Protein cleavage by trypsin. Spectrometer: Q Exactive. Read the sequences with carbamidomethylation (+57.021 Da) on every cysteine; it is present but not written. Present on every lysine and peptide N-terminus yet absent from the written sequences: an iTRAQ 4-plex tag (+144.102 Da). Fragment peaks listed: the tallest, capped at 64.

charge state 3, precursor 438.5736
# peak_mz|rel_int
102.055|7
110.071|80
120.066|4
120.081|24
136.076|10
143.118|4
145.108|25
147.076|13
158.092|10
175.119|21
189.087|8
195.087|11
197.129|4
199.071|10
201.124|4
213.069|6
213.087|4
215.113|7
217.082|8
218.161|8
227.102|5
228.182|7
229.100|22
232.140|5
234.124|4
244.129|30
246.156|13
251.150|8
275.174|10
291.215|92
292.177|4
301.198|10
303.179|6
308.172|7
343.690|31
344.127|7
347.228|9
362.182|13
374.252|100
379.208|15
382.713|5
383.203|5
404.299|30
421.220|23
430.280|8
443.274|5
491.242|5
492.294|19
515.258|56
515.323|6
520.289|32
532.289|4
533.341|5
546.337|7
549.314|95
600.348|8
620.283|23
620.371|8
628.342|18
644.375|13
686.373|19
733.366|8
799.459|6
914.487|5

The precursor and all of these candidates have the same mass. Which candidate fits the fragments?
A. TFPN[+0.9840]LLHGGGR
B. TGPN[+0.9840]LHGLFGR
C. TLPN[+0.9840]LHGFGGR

TGPN[+0.9840]LHGLFGR, candidate B. Totals of matched b and y ions: 3 for A, 14 for B and 3 for C.

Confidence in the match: firm
Fragment annotation:
y5 549.314
imm H 110.071
b4 515.258
y6++ 343.690
tag ion 145.108
imm F 120.081
y1 175.119
y6 686.373
y4 492.294
b5 628.342
y3 379.208
y3-NH3 362.182
b1 246.156
int. HG 195.087
y1-NH3 158.092
a1 218.161
a5 600.348
int. LH 251.150
y2-NH3 215.113
int. LHG 308.172
y7 799.459
b2 303.179
b6++ 383.203
y8 914.487
y2 232.140
y5-NH3 532.289
int. PN[+0.9840] 213.087